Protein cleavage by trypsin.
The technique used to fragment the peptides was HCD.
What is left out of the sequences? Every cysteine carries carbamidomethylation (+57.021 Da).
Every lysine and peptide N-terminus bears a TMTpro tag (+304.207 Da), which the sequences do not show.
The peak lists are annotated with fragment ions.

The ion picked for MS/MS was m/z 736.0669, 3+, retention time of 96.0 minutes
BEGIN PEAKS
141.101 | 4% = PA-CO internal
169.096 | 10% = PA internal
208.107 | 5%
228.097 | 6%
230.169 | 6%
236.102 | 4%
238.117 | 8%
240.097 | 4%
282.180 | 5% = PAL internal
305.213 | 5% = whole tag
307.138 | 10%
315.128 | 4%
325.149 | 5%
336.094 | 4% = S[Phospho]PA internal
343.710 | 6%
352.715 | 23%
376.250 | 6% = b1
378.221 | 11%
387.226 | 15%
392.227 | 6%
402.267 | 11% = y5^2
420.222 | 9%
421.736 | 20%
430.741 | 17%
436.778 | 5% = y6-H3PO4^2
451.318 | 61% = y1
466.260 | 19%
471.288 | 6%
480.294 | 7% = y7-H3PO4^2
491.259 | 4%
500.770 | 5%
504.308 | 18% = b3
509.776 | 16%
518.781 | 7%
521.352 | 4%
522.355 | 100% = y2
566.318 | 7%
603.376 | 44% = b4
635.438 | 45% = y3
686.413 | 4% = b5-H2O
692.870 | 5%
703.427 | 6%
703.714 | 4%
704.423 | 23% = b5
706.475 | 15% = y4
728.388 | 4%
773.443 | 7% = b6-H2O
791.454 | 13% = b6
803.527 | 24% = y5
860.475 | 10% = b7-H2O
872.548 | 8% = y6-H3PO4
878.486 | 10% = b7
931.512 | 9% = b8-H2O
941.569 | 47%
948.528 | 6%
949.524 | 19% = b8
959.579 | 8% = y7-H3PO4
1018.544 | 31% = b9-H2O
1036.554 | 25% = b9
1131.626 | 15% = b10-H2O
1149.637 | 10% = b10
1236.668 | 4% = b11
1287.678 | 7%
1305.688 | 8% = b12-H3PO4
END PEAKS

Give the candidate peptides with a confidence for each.
AGAVTSSASLSS[Phospho]PALAK - secure, 99%

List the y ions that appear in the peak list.
y1, y2, y3, y4 and y5.